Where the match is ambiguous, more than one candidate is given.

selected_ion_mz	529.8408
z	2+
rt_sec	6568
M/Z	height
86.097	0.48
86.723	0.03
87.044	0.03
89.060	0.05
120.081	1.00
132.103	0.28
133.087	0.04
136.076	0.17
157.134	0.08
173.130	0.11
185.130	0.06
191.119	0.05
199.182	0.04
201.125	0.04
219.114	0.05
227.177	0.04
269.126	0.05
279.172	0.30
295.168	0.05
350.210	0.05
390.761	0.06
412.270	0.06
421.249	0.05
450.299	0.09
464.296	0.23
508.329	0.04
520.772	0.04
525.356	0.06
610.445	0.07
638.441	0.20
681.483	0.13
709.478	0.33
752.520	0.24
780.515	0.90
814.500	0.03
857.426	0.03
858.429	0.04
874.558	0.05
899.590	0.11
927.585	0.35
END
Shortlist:
- ALARLLAAFL [high]
Formula: C51H87N13O11 | Calculated monoisotopic mass: 1057.6648 Da | Precursor error: +2.1 ppm | Cleavages seen: 7 of 9 | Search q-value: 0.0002 | Source protein: Signal peptide peptidase-like 2B (SPPL2B, Q8TCT7) | Position in protein: 8-17 | Taxon: Homo sapiens | Measured neutral mass: 1057.667 Da | Order not fixed by the main ion series: A1-L2, A3-R4
Fragment matches:
86.097,immonium L/I
120.081,immonium F
132.103,y1
157.134,a2
185.130,b2
191.119,int(AF-CO)
199.182,int(LL-CO)
219.114,int(AF)
227.177,int(LL)
279.172,y2
350.210,y3
390.761,b8(2+)
412.270,b4
421.249,y4
464.296,b9(2+)
508.329,b5-NH3
525.356,b5
610.445,a6
638.441,b6
681.483,a7
709.478,b7
752.520,a8
780.515,b8
874.558,y8
899.590,a9
927.585,b9

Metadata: The sample was taken from Homo sapiens. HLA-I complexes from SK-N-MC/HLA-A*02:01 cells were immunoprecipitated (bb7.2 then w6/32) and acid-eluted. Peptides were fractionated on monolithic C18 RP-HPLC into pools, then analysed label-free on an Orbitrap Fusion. There was no protease digestion in this experiment. The instrument in this experiment was Orbitrap Fusion; ions were fragmented by HCD.